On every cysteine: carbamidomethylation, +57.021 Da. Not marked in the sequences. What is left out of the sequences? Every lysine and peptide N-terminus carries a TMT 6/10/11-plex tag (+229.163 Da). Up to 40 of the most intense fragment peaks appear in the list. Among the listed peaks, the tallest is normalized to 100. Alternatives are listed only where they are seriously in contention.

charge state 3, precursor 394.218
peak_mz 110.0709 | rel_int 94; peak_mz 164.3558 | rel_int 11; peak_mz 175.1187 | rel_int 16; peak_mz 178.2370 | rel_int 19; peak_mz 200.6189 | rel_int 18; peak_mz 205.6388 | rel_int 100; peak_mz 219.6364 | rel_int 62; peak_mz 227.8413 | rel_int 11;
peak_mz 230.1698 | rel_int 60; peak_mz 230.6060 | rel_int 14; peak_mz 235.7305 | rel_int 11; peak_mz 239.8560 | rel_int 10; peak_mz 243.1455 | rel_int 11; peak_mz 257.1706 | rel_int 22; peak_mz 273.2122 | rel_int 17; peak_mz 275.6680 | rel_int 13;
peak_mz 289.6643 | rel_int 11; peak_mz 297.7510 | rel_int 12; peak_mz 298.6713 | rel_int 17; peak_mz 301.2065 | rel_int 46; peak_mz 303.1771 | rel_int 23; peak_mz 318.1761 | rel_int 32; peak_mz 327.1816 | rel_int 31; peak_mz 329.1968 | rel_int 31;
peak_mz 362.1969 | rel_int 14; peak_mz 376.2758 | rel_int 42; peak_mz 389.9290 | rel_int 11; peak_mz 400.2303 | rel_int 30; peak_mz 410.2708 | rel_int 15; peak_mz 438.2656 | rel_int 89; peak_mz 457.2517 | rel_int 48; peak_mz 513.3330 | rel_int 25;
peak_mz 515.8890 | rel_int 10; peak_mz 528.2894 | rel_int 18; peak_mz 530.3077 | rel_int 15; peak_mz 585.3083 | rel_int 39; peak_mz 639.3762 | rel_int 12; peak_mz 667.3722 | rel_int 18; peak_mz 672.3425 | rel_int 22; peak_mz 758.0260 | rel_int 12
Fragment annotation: imm H = 110.07 | y1 = 175.12 | y4++ = 200.62 | b2++ = 219.64 | whole tag = 230.17 | a1 = 273.21 | b4-H2O++ = 289.66 | b4++ = 298.67 | b1 = 301.21 | y3 = 303.18 | b5-H2O++ = 318.18 | b5++ = 327.18 | y4 = 400.23 | a2 = 410.27 | b2 = 438.27 | y5 = 457.25 | y6 = 528.29 | y7 = 585.31 | y8 = 672.34
Potential peptides: {"AHASGAGPAGR": 0.99}
PTMs: only the fixed ones; Elemental formula: C46[13C]4H82N17[15N]O15; Share of listed intensity explained: 62%; Cleavages seen: 9 of 10; From protein: Talin 1 (TLN1, A0ABI7X3Y4); Taxon: Felis catus

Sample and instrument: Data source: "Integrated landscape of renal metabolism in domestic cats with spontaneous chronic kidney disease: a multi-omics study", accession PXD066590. This sample is of Felis catus origin. Recorded for this sample: material: kidney cortex. Digest: trypsin. The peptides were measured on Orbitrap Fusion Lumos.